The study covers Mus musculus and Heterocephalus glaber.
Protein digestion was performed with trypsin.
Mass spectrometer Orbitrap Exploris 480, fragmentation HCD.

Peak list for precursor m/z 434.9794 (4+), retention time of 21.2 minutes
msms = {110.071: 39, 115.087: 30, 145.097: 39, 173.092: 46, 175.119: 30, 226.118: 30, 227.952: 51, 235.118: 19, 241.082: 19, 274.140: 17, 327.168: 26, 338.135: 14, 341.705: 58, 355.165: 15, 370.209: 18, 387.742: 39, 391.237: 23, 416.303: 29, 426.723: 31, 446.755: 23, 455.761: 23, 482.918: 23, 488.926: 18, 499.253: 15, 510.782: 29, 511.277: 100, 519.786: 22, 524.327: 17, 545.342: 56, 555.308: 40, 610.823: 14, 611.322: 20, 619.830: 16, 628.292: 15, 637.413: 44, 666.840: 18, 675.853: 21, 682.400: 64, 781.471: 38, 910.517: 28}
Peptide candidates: {"TATPQQ(deam)AQEVHEKLR": 0.90, "TATPQ(deam)QAQEVHEKLR": 0.05}
Positional isomers that this scan does not fully resolve.
Modifications: deamidation on Q6
Elemental formula: C73H121N23O26
Calculated mass: 1735.8853 Da
Mass error: +1.8 ppm
Matched intensity: 70%
Bond coverage: 11 of 14
Neutral mass: 1735.888 Da
Peak assignments, assuming the first: 175.119 y1, 416.303 y3, 545.342 y4, 682.400 y5, 341.705 y5++, 781.471 y6, 391.237 y6++, 910.517 y7, 455.761 y7++, 519.786 y8++, 555.308 y9++, 619.830 y10++, 173.092 b2, 274.140 b3, 499.253 b5, 628.292 b6, 446.755 y7-H2O++, 510.782 y8-H2O++, 511.277 y8-NH3++, 610.823 y10-H2O++, 611.322 y10-NH3++, 145.097 a2, 226.118 int PQ, 327.168 int TPQ, 355.165 int PQQ(deam), 110.071 imm(H)